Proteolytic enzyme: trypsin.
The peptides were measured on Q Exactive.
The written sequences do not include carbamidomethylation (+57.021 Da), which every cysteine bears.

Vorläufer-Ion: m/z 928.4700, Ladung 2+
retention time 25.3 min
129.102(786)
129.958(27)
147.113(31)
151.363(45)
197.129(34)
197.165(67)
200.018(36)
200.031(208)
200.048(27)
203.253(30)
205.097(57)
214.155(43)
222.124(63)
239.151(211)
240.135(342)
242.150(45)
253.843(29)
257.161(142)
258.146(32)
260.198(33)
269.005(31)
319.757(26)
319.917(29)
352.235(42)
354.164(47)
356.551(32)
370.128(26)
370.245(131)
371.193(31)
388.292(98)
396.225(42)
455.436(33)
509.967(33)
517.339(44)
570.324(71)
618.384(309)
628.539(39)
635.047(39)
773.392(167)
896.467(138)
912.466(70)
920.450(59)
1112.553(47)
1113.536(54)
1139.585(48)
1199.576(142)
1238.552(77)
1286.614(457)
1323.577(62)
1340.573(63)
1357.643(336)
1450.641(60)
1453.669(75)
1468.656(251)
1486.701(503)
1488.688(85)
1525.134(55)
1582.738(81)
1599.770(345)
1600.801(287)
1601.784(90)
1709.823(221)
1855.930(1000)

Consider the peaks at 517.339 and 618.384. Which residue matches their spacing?
A residue mass of 101.048, that of threonine (T), matches the observed gap of 101.045.

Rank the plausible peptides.
KQIEASSSEYDTEKLK (confidence 0.99)

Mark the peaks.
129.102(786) y1-H2O
129.958(27) ?
147.113(31) y1
151.363(45) ?
197.129(34) ?
197.165(67) ?
200.018(36) ?
200.031(208) ?
200.048(27) ?
203.253(30) ?
205.097(57) ?
214.155(43) internal QI-CO
222.124(63) ?
239.151(211) b2-H2O
240.135(342) b2-NH3
242.150(45) internal QI
253.843(29) ?
257.161(142) b2
258.146(32) internal EK
260.198(33) y2
269.005(31) ?
319.757(26) ?
319.917(29) ?
352.235(42) b3-H2O
354.164(47) ?
356.551(32) ?
370.128(26) ?
370.245(131) b3
371.193(31) internal QIE
388.292(98) y3
396.225(42) ?
455.436(33) ?
509.967(33) ?
517.339(44) y4
570.324(71) b5
618.384(309) y5
628.539(39) ?
635.047(39) ?
773.392(167) ?
896.467(138) y7
912.466(70) ?
920.450(59) ?
1112.553(47) y9
1113.536(54) ?
1139.585(48) ?
1199.576(142) y10
1238.552(77) b11
1286.614(457) y11
1323.577(62) ?
1340.573(63) ?
1357.643(336) y12
1450.641(60) b13-H2O
1453.669(75) ?
1468.656(251) b13
1486.701(503) y13
1488.688(85) ?
1525.134(55) ?
1582.738(81) y14-NH3
1599.770(345) y14
1600.801(287) ?
1601.784(90) ?
1709.823(221) b15
1855.930(1000) precursor

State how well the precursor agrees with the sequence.
The calculated m/z comes out at 928.4678, for an error of +2.3 ppm.